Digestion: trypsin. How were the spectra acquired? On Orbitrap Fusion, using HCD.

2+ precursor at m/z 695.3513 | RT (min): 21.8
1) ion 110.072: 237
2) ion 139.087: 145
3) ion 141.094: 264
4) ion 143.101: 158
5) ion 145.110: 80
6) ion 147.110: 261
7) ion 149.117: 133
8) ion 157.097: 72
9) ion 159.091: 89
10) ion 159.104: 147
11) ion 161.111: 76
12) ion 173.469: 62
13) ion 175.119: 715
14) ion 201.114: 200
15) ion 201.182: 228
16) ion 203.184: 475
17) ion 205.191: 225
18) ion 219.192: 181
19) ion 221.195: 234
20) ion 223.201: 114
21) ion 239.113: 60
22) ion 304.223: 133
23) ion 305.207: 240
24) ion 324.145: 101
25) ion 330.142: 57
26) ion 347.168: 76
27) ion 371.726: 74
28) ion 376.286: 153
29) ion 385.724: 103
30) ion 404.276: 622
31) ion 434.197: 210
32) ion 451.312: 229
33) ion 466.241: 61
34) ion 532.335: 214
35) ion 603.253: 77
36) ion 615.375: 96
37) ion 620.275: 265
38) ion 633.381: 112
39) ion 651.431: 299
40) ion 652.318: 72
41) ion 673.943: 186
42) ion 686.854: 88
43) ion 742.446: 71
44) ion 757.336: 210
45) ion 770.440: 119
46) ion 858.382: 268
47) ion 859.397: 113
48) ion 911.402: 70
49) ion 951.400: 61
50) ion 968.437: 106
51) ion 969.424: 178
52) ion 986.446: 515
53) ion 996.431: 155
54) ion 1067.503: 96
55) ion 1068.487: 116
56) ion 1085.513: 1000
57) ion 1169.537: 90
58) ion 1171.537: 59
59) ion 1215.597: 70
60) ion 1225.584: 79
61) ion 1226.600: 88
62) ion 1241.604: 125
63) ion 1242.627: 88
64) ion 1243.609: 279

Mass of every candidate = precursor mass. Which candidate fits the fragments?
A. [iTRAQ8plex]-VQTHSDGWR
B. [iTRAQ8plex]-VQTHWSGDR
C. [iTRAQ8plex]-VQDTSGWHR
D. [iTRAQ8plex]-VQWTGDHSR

B - [iTRAQ8plex]-VQTHWSGDR. Matched fragment ions of the b and y series: 11 for A, 13 for B, 6 for C and 6 for D.

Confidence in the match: 90%
Fragment assignments:
  175.119 y1
  404.276 b1
  986.446 y8
  858.382 y7
  620.275 y5
  110.072 H immonium
  532.335 b2
  434.197 y4
  757.336 y6
  969.424 y8-NH3
  376.286 a1
  770.440 b4
  633.381 b3
  968.437 y8-H2O
  385.724 b4++
  615.375 b3-H2O
  159.091 W immonium
  686.854 prec-NH3++
  603.253 y5-NH3
  347.168 y3
  742.446 a4
  1215.597 b8
  330.142 y3-NH3